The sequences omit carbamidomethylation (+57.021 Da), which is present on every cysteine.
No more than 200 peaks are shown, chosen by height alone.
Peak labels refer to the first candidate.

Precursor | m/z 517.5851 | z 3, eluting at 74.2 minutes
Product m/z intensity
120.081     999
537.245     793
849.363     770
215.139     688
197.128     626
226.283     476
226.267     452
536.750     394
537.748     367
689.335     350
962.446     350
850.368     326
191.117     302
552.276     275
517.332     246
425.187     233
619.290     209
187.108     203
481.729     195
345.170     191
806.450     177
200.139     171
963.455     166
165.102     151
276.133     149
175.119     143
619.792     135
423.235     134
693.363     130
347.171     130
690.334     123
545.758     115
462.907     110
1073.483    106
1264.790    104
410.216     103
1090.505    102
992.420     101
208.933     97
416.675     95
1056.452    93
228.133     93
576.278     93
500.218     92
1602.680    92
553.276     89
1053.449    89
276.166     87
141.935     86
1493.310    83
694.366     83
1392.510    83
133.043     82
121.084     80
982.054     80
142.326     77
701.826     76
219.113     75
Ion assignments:
120.081 Imm-F
121.084 Imm-F isotope
133.043 Imm-C(cam)
175.119 y1
191.117 int(AF-CO)
215.139 a2
219.113 int(AF)
276.133 int(FQ)
276.166 y2
345.170 y5 2+
347.171 int(AFQ)
416.675 y6-NH3 2+
423.235 y3
425.187 y6 2+
481.729 y7 2+
536.750 y8-H2O 2+
537.245 y8-NH3 2+
537.748 y8-NH3 2+ isotope
545.758 y8 2+
552.276 y4
553.276 y4 isotope
619.290 y9 2+
619.792 y9 2+ isotope
689.335 y5
690.334 y5 isotope
849.363 y6
850.368 y6 isotope
962.446 y7
963.455 y7 isotope
1073.483 y8-NH3
1090.505 y8
Peptide: ELAFQICHEFTR 0.99
Modifications: only the fixed ones; Elemental formula: C69H103N19O20S; Share of listed intensity explained: 66%; Bonds covered: 9 of 11; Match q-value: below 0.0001; Source protein: RNA helicase (CHLRE_17g719000v5, A8JIJ1); Measured neutral mass: 1549.733 Da; Order not fixed by the main ion series: E1-A3

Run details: The study covers Synechocystis sp. PCC 6803 and Chlamydomonas reinhardtii. Conditions of this sample: extract: co-immunoprecipitation eluate, in-gel trypsin digest. The sample was digested using trypsin. Fragmentation type: HCD.